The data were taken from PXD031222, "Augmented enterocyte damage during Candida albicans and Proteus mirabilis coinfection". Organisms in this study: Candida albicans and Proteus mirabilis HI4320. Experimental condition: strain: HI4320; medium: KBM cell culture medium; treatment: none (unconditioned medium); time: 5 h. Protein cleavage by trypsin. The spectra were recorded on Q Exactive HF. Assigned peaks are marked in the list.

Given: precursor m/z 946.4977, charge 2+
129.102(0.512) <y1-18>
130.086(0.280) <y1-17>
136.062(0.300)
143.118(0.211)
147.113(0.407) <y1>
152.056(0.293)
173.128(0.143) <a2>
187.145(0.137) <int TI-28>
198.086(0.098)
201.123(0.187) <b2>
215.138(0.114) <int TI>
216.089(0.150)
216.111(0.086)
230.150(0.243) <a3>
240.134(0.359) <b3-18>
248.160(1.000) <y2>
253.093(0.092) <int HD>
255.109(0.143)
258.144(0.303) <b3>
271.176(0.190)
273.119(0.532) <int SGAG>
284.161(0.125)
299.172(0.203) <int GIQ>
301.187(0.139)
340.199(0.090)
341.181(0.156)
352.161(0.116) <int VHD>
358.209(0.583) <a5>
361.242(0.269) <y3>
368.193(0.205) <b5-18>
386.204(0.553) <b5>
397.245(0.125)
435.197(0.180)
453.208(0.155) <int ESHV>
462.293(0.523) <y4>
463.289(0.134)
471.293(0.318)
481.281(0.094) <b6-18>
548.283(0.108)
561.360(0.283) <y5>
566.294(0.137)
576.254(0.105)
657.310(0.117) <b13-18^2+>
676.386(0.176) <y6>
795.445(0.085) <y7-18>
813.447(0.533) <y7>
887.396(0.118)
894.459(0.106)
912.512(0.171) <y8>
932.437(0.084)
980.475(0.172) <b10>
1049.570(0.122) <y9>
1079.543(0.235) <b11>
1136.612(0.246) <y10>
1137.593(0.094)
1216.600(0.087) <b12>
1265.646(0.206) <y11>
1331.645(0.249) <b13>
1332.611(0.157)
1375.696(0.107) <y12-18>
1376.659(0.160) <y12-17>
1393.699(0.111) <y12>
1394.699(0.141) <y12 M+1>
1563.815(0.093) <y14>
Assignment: ISGAGIQESHVHDVTITK
Estimated confidence: secure, 99%
Runners-up: none close
Mods: none | Chemical formula: C81H134N24O28 | Precursor mass error: +0.5 ppm | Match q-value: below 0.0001 | From protein: Inosine-5'-monophosphate dehydrogenase (guaB, B4EY60) | Protein positions: 462-479 | Organism: Proteus mirabilis | Observed mass: 1890.981 Da | Residues whose order the peaks leave open: I1-S2